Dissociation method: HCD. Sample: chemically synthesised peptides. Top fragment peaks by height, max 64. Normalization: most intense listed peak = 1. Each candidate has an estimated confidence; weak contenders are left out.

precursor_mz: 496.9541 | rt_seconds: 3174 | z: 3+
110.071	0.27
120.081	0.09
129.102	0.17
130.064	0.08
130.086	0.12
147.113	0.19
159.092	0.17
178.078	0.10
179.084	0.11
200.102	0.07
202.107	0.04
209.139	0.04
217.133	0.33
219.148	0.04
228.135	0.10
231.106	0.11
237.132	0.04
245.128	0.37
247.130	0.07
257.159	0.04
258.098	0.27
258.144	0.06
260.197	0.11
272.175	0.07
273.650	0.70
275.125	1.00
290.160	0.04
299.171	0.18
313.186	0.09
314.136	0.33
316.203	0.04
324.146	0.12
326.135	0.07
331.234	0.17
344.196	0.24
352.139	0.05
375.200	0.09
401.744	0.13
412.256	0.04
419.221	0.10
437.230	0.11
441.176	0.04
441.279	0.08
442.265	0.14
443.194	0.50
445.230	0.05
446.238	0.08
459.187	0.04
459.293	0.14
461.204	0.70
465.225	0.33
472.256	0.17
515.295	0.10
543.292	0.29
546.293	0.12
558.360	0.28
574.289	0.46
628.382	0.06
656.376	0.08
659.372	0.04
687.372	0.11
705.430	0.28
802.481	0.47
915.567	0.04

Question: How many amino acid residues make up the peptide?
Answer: Its length is 12 residues.

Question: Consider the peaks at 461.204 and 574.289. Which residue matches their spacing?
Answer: The step is 113.085; leucine or isoleucine (L/I) has residue mass 113.084 and matches it.

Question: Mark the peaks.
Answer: immonium H at 110.071; immonium F at 120.081; y1-H2O at 129.102; y1-NH3 at 130.086; y1 at 147.113; immonium W at 159.092; int QA at 200.102; int PF-CO at 217.133; int VQ at 228.135; b3++ at 231.106; int PF at 245.128; a2 at 247.130; y2 at 260.197; b2 at 275.125; int VQA at 299.171; int QAL at 313.186; int HW at 324.146; y3 at 331.234; int PFV at 344.196; int FVQ at 375.200; y7++ at 401.744; int VQAL at 412.256; int HWI at 437.230; y4-H2O at 441.279; y4-NH3 at 442.265; b3-H2O at 443.194; int FVQA at 446.238; y4 at 459.293; b3 at 461.204; int PFVQ at 472.256; int PFVQA at 543.292; a4 at 546.293; y5 at 558.360; b4 at 574.289; int PFVQAL at 656.376; b5 at 687.372; y6 at 705.430; y7 at 802.481; y8 at 915.567

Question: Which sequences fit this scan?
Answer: HHWILPFVQALK [99%]

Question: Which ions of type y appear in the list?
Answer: y1, y2, y3, y4, y5, y6, y7 and y8.

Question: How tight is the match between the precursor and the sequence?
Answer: Calc. m/z 496.9540, error +0.2 ppm.